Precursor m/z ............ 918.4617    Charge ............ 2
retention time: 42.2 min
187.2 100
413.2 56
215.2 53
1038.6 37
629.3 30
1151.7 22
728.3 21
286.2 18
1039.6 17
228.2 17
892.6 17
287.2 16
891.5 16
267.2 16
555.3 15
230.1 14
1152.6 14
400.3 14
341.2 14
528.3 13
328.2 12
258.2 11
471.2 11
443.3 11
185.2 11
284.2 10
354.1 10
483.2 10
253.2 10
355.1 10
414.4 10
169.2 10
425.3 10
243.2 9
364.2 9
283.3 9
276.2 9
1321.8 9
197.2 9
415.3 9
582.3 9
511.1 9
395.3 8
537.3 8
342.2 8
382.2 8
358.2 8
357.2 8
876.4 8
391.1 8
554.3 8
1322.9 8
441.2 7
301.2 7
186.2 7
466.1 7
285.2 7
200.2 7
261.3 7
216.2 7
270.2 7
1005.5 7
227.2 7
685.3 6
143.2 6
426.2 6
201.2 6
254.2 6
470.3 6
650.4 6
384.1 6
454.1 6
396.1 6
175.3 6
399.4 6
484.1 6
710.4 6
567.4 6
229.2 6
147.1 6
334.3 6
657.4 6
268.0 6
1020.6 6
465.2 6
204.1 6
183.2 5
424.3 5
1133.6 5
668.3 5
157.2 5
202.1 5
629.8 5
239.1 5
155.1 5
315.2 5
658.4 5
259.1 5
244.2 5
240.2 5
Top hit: TLANDGLIFYVTDHEK (confidence 0.99)
Mods: none
Intensity explained: 49%
Neutral mass: 1834.909 Da
Order taken from the database: T1-L2, G6-L7
Labelled peaks: 187.2: a2 | 413.2: y3 | 215.2: b2 | 1038.6: y8 | 629.3: y5 | 1151.7: y9 | 728.3: y6 | 286.2: b3 | 1039.6: y8 M+1 | 891.5: y7 | 555.3: b6-NH3 | 1152.6: y9 M+1 | 400.3: b4 | 528.3: y4 | 258.2: a3 or y2-H2O | 414.4: y3 M+1 | 276.2: y2 | 1321.8: y11 | 197.2: b2-H2O | 395.3: y3-H2O | 382.2: b4-H2O | 554.3: b6-H2O | 1322.9: y11 M+1 | 685.3: b7 | 710.4: y6-H2O | 147.1: y1 | 657.4: a7 | 1020.6: y8-H2O | 1133.6: y9-H2O | 668.3: b7-NH3

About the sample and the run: Sample from Apis mellifera. Recorded for this sample: material: hemocytes; extract: cell-surface tryptic shaving peptides. The proteins underwent trypsin digestion. Recorded with HCD fragmentation (instrument: Orbitrap Exploris 240). Low-resolution MS/MS; allow 0.5 m/z on fragment masses.